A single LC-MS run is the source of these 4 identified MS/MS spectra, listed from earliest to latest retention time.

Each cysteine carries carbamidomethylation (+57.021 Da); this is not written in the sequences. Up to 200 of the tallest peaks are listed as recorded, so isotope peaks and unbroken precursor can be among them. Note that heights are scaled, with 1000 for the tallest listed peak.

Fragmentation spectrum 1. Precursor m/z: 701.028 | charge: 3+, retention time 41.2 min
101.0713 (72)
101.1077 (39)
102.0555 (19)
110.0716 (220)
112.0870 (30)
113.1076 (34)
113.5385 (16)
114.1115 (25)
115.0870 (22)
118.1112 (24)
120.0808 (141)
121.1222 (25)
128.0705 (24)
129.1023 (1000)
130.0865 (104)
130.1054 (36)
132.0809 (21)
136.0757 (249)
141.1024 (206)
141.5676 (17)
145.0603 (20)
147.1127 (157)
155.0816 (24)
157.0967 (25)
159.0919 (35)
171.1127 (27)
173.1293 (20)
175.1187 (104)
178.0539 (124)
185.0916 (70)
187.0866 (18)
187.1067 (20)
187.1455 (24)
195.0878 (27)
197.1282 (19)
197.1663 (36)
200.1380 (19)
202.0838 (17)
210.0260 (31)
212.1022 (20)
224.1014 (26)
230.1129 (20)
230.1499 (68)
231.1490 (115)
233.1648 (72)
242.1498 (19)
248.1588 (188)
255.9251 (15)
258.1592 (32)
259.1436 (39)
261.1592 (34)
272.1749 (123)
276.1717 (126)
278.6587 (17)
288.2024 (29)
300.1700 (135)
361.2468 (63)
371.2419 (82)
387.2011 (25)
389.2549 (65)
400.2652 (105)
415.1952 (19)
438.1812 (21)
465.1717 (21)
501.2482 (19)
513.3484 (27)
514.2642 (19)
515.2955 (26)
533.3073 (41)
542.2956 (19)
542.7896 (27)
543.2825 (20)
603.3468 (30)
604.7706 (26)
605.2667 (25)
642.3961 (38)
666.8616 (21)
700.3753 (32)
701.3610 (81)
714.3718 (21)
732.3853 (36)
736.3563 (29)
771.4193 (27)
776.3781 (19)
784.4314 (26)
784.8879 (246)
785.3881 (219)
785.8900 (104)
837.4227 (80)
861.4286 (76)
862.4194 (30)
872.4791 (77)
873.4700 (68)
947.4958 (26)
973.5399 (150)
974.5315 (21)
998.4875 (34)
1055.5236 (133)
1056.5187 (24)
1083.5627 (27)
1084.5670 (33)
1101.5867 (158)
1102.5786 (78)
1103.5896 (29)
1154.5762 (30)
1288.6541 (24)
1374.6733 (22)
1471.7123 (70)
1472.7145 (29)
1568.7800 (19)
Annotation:
Imm-Q 101.07
a1 101.11
Imm-E 102.06
Imm-H 110.07
Imm-F 120.08
y1-H2O 129.10
y1-NH3 130.09
y1-H2O isotope 130.11
Imm-Y 136.08
y1 147.11
y2-H2O 230.15
y2 248.16
b2-H2O 258.16
b2-NH3 259.14
b2 276.17
y3 361.25
b3-H2O 371.24
b3 389.25
int. PPGY 415.20
int. PPGYV 514.26
b5-H2O 515.30
b5 533.31
b11-H2O 2+ 543.28
y6 603.35
y7-H2O 714.37
y7 732.39
y14 2+ 736.36
y15-NH3 2+ 776.38
b8 784.43
y15 2+ 784.89
y15 2+ isotope 785.39
y15 2+ 2nd isotope 785.89
y8 861.43
b17-NH3 2+ 862.42
b9 947.50
y9 998.49
y10 1055.52
y10 isotope 1056.52
y11 1154.58
y13 1374.67
y14 1471.71
y14 isotope 1472.71
y15 1568.78
Putative peptide: KFIGSPPGYVGHEEGGQLTK
Confidence: 0.99
Also possible: none close
Intensity explained: 58% | From protein: Mitochondrial disaggregase (CLPB, Q9H078)
Apparently also in the isolation window: LWQTTEEIPKR, charge 2, m/z 700.88; its peaks: y1 175.12, b2 300.17, y3 400.27, y4 513.35, y5 642.40, y7 872.48, y9 1101.59

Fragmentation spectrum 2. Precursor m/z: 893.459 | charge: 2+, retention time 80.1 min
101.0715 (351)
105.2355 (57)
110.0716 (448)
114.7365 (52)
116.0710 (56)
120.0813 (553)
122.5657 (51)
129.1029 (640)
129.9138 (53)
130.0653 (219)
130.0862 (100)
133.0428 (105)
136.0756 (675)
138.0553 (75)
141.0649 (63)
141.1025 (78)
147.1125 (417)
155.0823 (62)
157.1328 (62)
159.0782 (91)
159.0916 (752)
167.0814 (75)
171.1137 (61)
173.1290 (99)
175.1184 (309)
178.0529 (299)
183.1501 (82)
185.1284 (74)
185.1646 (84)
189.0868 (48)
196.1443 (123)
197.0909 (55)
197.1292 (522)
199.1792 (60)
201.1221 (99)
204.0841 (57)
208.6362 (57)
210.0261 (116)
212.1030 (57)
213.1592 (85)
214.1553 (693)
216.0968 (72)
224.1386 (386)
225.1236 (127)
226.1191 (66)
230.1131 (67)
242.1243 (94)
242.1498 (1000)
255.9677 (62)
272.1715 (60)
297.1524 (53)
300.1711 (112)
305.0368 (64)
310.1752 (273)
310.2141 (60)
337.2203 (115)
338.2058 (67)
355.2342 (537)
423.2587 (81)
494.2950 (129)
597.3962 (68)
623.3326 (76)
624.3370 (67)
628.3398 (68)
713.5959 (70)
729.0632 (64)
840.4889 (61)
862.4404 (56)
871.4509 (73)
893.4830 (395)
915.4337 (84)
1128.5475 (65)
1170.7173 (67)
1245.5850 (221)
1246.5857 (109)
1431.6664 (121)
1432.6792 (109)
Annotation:
a1 101.07
y1-H2O 129.10
y1-NH3 130.09
Imm-Y 136.08
y1 147.11
int. AL-CO 157.13
Imm-W 159.09
int. AL 185.13
int. TQ-H2O 212.10
a2 214.16
b2-H2O 224.14
b2-NH3 225.12
int. TQ 230.11
b2 242.15
int. IW 300.17
y2 310.18
b3-H2O 337.22
b3-NH3 338.21
b3 355.23
y3 423.26
y4 494.30
y5 623.33
b7 871.45
y7 915.43
y10 1245.59
y10 isotope 1246.59
y11 1431.67
y11 isotope 1432.68
Putative peptide: QLIWTQTYEEALYK
Confidence: 0.99
Also possible: none close
Intensity explained: 57% | From protein: Anterior gradient protein 2 homolog (AGR2, O95994)

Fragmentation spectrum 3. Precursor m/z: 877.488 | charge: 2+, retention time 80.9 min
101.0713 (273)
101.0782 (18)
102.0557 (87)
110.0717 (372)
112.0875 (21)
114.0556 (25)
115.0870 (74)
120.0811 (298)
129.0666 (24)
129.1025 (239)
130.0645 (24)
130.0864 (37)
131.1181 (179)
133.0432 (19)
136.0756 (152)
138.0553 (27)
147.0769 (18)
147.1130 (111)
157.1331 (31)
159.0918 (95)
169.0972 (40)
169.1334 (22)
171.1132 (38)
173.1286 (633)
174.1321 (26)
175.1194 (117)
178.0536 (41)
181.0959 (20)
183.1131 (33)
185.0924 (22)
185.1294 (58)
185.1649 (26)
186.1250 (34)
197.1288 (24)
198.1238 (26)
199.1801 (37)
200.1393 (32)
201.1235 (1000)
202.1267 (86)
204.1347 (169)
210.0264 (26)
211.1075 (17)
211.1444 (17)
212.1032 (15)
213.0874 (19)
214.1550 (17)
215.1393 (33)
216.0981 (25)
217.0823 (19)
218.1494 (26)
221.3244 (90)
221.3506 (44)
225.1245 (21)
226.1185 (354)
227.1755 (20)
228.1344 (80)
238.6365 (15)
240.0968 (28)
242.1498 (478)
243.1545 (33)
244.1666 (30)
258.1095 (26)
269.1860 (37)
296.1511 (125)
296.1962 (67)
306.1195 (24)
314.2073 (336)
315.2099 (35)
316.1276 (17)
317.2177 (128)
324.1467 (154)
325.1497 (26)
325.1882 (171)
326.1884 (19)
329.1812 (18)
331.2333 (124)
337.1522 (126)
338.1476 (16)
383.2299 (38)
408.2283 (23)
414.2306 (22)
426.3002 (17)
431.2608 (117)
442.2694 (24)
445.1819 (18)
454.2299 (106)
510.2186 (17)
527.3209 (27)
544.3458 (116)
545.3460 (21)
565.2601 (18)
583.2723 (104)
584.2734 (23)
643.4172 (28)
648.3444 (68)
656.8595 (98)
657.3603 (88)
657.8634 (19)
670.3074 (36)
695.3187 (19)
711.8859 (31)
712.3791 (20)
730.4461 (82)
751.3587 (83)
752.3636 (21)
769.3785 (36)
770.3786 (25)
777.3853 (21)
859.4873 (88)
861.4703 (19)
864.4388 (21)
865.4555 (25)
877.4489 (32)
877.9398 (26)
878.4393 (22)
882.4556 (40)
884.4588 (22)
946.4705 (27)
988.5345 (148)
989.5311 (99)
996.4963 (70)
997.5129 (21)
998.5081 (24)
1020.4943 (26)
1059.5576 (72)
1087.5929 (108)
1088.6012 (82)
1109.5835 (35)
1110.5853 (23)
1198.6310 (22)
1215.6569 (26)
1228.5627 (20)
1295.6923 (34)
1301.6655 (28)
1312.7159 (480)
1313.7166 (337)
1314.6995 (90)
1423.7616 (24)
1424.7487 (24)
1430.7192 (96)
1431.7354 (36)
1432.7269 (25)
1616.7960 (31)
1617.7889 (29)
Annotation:
Imm-Q 101.07
Imm-E 102.06
y1-H2O 129.10
y1-NH3 130.09
y1 147.11
int. LG 171.11
a2 173.13
a2 isotope 174.13
b2-H2O 183.11
y2-H2O 186.13
int. QP-CO 198.12
int. LL-CO 199.18
int. QV-CO 200.14
b2 201.12
b2 isotope 202.13
y2 204.13
int. LQ-CO 214.16
int. ES 217.08
int. QP 226.12
int. LL 227.18
int. QV 228.13
int. LQ 242.15
int. LQ isotope 243.15
b3-H2O 296.20
b3 314.21
b3 isotope 315.21
y3 317.22
int. PQV 325.19
int. PQV isotope 326.19
y4-NH3 414.23
y4 431.26
b4 442.27
int. PQVE 454.23
y5-NH3 527.32
y5 544.35
y5 isotope 545.35
int. PQVEE 583.27
int. PQVEE isotope 584.27
y6 643.42
y12-NH3 2+ 648.34
y12 2+ 656.86
y12 2+ isotope 657.36
y12 2+ 2nd isotope 657.86
int. PQVEES 670.31
y13-H2O 2+ 711.89
y7 730.45
y8 859.49
y9 988.53
y9 isotope 989.53
y10 1087.59
y10 isotope 1088.60
y11-NH3 1198.63
y11 1215.66
y12-NH3 1295.69
y12 1312.72
y12 isotope 1313.72
Putative peptide: SLLQPQVEESVLNLGK
Confidence: 0.99
Also possible: none close
Intensity explained: 63% | From protein: Nucleolar protein 56 (NOP56, O00567)

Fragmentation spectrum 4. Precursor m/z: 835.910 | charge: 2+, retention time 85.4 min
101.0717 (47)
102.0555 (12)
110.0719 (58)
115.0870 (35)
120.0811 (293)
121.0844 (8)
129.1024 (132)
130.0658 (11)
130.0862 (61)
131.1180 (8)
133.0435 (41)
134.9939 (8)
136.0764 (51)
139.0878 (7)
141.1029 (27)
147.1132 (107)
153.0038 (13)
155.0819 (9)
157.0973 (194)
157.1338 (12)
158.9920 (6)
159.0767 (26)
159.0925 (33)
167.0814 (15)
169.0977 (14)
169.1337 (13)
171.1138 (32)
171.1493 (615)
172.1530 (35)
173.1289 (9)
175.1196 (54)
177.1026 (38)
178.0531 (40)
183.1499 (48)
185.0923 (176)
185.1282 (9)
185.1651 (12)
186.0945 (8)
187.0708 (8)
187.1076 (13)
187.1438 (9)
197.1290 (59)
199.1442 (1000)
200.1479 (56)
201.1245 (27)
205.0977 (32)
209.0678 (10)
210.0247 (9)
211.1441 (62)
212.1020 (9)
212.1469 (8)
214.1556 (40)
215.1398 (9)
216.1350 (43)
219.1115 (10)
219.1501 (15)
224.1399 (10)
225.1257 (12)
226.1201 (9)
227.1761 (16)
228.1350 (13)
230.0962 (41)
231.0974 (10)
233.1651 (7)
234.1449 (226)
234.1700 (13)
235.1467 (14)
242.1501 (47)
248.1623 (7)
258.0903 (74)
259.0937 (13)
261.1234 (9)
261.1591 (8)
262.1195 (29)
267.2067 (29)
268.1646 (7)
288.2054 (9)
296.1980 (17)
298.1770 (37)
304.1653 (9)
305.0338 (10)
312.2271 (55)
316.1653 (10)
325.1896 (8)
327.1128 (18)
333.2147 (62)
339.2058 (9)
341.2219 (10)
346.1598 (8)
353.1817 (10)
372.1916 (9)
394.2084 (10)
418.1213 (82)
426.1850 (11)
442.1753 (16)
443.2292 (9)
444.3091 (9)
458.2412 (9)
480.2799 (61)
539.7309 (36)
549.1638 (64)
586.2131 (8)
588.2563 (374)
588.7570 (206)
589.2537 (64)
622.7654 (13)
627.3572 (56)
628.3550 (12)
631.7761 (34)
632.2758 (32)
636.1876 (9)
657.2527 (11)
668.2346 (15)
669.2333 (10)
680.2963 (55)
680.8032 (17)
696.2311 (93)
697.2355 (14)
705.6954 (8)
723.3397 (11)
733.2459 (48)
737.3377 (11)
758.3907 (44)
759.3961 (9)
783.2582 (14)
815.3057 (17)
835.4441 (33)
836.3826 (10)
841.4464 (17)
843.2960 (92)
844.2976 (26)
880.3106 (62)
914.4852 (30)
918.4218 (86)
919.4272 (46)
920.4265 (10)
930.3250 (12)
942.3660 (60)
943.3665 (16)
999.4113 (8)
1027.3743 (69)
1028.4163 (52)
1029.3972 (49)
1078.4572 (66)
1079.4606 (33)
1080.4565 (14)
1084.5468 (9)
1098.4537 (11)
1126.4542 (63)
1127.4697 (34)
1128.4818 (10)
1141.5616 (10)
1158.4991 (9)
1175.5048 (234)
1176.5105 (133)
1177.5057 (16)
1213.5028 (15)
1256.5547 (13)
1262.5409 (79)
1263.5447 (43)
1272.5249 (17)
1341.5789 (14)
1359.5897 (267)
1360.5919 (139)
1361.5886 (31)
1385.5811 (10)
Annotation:
Imm-F 120.08
Imm-F isotope 121.08
y1-H2O 129.10
y1-NH3 130.09
Imm-C(cam) 133.04
y1 147.11
int. PS-CO 157.10
int. PS-H2O 167.08
int. VS-H2O 169.10
a2 171.15
a2 isotope 172.15
int. IP-CO 183.15
int. PS 185.09
int. PS isotope 186.09
int. VS 187.11
b2 199.14
b2 isotope 200.15
int. IP 211.14
int. IP isotope 212.15
y2-H2O 216.14
int. PC-CO 230.10
int. PC-CO isotope 231.10
y2 234.14
y2 isotope 235.15
int. PC 258.09
int. PC isotope 259.09
int. IPS 298.18
b3 312.23
y3 333.21
int. PCC 418.12
int. MFF 426.19
int. PSPC 442.18
y4 480.28
y8 2+ 539.73
int. PCCM 549.16
int. CMFF 586.21
y9 2+ 588.26
y9 2+ isotope 588.76
y9 2+ 2nd isotope 589.25
y10-H2O 2+ 622.77
y5 627.36
y5 isotope 628.36
y10 2+ 631.78
y10 2+ isotope 632.28
y11 2+ 680.30
y11 2+ isotope 680.80
int. PCCMF 696.23
int. PCCMF isotope 697.24
int. PSPCCM 733.25
y6 758.39
y6 isotope 759.40
int. PCCMFF 843.30
int. PCCMFF isotope 844.30
y7 918.42
y7 isotope 919.43
y7 2nd isotope 920.43
y8 1078.46
y8 isotope 1079.46
y8 2nd isotope 1080.46
y9 1175.50
y9 isotope 1176.51
y9 2nd isotope 1177.51
y10 1262.54
y10 isotope 1263.54
y11-H2O 1341.58
y11 1359.59
y11 isotope 1360.59
y11 2nd isotope 1361.59
Putative peptide: VVIPSPCCMFFVSK
Confidence: 0.99
Also possible: none close
Intensity explained: 76% | From protein: C-C motif chemokine 24 (CCL24, O00175)

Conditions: The sample derives from Homo sapiens. Conditions of this sample: material: colon tissue; method: LC-MS/MS, Q Exactive HF. Acquired with HCD fragmentation.